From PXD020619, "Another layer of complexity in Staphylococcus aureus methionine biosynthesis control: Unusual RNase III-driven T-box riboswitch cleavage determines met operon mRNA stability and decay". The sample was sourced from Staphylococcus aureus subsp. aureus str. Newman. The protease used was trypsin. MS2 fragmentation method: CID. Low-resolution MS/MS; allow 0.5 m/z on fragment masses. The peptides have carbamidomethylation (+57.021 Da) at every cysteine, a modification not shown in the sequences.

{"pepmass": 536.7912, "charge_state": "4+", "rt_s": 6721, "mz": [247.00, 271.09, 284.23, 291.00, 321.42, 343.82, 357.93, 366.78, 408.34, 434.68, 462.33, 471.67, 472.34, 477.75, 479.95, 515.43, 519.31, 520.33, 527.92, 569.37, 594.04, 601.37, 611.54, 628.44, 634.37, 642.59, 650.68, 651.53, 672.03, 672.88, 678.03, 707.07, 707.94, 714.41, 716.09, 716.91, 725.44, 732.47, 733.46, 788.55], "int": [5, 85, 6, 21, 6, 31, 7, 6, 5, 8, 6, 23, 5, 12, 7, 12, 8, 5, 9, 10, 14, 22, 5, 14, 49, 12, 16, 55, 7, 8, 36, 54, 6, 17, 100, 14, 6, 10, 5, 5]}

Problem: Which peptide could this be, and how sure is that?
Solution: LMKDIIEDVNKIYGLDHK
Confidence in the match: 0.99
Alternative assignments: none

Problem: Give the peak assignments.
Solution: y2 284.23; y6++ 366.78; y12+++ 477.75; b8++ 479.95; y13+++ 515.43; y5 569.37; y10++ 594.04; b5 601.37; y16+++ 634.37; b11++ 650.68; y11++ 651.53; y17+++ 678.03; b12++ 707.07; b6 714.41; y12++ 716.09; y6 732.47; y6 isotope 733.46; b13++ 788.55